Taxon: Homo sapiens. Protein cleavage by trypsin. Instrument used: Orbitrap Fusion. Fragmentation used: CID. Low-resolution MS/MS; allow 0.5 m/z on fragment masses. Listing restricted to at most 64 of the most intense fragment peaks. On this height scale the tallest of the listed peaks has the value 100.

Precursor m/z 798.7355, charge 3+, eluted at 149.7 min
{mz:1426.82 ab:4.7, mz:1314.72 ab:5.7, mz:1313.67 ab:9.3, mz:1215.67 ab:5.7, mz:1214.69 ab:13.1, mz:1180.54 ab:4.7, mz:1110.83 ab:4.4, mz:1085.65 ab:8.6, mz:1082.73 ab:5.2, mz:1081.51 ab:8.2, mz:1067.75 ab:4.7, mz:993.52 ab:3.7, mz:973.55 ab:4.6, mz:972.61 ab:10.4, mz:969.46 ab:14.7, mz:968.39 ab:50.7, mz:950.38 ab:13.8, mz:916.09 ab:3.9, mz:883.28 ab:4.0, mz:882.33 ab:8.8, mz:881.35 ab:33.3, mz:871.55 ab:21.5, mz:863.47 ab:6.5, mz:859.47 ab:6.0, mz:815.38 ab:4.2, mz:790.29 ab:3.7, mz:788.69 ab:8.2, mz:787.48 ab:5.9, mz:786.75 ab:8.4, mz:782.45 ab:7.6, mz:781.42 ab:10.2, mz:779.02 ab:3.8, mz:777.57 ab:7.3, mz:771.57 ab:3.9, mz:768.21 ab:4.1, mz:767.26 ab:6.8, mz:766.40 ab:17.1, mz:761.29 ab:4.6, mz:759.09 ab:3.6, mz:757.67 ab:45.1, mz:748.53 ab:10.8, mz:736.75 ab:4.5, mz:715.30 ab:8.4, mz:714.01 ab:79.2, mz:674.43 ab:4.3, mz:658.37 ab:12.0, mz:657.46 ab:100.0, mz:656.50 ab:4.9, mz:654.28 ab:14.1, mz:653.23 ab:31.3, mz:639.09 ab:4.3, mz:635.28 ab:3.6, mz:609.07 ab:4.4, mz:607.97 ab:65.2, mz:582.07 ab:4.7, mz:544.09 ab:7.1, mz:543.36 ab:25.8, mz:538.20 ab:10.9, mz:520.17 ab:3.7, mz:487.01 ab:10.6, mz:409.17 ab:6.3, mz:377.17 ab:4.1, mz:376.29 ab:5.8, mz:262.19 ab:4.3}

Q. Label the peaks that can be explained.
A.
y2+ +SR 262.19
y3+ +M(ox) 409.17
y4+ +E 538.20
y5+ +D 653.23
y6+ +I 766.40
y7+ +D 881.35
y8+ +S 968.39
y9+ +L 1081.51
y10+ +V 1180.54
b6+ 859.47
b7+ +L 972.61
b7++ 487.01
b8+ +L 1085.65
b8++ 543.36
b9+ +E 1214.69
b9++ 607.97
b10+ +V 1313.67
b10++ 657.46
b11+ +L 1426.82
b11++ 714.01
b12++ +S 757.67
b14++ +DI 871.55
b16++ +DE 993.52
y4-H2O+ 520.17
y5-H2O+ 635.28
y8-H2O+ 950.38
b12-H2O++ 748.53
y5+ M+1 654.28
y6+ M+1 767.26
y7+ M+1 882.33
y8+ M+1 969.46
b7+ M+1 973.55
b9+ M+1 1215.67
b10+ M+1 1314.72

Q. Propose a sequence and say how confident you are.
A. (tmt)-GQTVEDLLEVLSDIDEM(ox)SR
Confidence in the match: firm
Other candidates: none

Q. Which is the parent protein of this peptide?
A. Integrator complex subunit 1 (INTS1, Q8N201), residues 2057 to 2075.

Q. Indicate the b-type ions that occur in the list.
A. b6, b7, b8, b9, b10, b11, b12, b14 and b16.

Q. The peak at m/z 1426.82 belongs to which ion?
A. You are looking at b11+ at m/z 1426.82, which corresponds to the first 11 residues (GQTVEDLLEVL), charge 1+.